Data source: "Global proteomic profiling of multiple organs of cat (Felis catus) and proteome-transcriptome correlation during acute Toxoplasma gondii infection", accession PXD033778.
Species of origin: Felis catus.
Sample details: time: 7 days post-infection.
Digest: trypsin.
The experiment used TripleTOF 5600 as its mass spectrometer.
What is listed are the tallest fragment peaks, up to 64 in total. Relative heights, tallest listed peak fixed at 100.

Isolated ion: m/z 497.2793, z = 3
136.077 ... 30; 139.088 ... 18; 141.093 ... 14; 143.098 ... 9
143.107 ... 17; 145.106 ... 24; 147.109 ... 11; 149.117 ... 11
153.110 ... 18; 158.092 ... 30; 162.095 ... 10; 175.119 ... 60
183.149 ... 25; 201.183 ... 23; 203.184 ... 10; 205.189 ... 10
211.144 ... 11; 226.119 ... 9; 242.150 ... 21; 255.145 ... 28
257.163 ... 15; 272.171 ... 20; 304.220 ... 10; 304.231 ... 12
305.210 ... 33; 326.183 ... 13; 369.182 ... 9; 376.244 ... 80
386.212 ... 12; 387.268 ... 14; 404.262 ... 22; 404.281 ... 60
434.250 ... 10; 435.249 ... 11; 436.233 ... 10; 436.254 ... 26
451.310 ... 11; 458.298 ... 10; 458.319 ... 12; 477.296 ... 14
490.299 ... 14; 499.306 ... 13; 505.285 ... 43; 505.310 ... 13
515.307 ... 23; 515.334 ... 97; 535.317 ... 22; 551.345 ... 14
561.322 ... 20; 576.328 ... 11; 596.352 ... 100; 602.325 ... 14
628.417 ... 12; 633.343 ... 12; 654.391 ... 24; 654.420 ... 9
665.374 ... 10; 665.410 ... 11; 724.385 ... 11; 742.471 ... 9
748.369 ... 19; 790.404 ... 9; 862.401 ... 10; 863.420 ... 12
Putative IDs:
1. [+304.2054]-AEAGDNLGALVR	confident
Matched intensity: 37%; From protein: Elongation factor Tu (TUFM, A0ABI7Z494); Location: 587-598; Protein's organism: Felis catus; Neutral mass: 1488.816 Da
Explained peaks:
mz,ion
158.092,y1-NH3
175.119,y1
242.150,internal LGA
257.163,y2-NH3
305.210,intact tag
376.244,b1
387.268,y3
458.298,y4
477.296,a2
505.285,b2
515.334,y5
576.328,b3
628.417,y6
633.343,b4
742.471,y7
748.369,b5
862.401,b6